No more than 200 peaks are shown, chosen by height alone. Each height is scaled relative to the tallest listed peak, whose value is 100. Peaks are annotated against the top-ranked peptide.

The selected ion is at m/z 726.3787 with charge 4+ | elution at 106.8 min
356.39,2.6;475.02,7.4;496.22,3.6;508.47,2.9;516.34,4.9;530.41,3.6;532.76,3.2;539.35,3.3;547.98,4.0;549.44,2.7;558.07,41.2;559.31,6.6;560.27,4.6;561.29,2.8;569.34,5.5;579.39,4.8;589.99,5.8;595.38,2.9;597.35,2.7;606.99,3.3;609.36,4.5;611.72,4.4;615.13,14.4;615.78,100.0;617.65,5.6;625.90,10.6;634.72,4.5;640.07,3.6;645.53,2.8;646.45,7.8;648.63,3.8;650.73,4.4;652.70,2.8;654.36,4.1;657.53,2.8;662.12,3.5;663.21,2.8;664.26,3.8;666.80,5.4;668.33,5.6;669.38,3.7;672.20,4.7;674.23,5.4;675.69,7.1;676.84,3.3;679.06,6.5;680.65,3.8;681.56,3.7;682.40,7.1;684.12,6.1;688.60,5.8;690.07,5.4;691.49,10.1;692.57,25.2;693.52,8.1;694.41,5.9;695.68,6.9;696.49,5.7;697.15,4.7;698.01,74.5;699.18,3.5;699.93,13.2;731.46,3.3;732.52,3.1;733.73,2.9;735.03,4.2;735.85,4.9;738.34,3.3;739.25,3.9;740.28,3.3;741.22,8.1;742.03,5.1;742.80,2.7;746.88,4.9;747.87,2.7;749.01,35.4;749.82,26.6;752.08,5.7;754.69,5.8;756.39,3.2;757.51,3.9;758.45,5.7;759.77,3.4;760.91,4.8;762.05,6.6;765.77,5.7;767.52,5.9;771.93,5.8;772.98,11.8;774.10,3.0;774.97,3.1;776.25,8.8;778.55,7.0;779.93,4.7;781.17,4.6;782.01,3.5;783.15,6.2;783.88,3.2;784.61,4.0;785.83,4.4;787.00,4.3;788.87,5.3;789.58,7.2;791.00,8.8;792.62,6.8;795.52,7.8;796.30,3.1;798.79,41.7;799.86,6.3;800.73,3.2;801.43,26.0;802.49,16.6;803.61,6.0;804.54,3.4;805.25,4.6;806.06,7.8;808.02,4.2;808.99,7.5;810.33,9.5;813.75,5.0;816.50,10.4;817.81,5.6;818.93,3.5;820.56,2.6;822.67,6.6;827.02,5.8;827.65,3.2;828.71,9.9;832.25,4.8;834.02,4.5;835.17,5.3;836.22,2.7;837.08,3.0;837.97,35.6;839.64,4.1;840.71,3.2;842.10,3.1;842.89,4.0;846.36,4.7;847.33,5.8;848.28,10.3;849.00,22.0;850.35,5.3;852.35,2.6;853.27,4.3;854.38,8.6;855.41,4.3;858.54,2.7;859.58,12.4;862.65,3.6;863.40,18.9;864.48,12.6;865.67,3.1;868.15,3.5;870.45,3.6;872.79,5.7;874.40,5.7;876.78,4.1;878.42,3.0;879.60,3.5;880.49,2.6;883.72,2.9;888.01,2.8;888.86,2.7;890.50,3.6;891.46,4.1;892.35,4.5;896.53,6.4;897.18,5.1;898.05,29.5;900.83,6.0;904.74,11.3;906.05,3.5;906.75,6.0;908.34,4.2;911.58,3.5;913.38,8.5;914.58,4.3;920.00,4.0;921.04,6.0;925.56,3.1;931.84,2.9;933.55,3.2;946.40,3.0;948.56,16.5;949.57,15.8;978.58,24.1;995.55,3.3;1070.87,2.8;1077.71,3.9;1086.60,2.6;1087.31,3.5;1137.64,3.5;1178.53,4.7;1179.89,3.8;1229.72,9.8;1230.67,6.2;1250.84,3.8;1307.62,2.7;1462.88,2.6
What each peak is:
b10++: 615.78
b14++: 798.79
b9++: 558.07
b13++: 749.01
y7+: 801.43
b12++: 692.57
b15++: 863.40
y7+ 13C: 802.49
y8+: 948.56
b16-H2O++: 904.74
b10+: 1229.72
b16++: 913.38
b10+ 13C: 1230.67
y4+: 516.34
y11+: 1307.62
Proposed peptide: DTRIRIMEVDPGLVETEFSVVRFHG, 99%
Modifications: none
Molecular formula: C128H204N36O39S
Mass error: +1.7 ppm
Source protein: NADP-dependent 3-hydroxy acid dehydrogenase (SPAC521.03, Q9P7B4)
Position in protein: 178-202
Order not shown by the fragments: D1-V9, P11-G12, S19-V21, R22-G25

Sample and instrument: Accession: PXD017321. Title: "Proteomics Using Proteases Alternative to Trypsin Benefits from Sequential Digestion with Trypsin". Source species: Schizosaccharomyces pombe OY26. Experimental condition: strain: oy26; material: whole cell lysate; extract: in-gel digest with AspN. Proteins were cut into peptides with Asp-N. Fragmentation by CID; spectra measured on LTQ Orbitrap Elite. Low-resolution MS/MS; allow 0.5 m/z on fragment masses.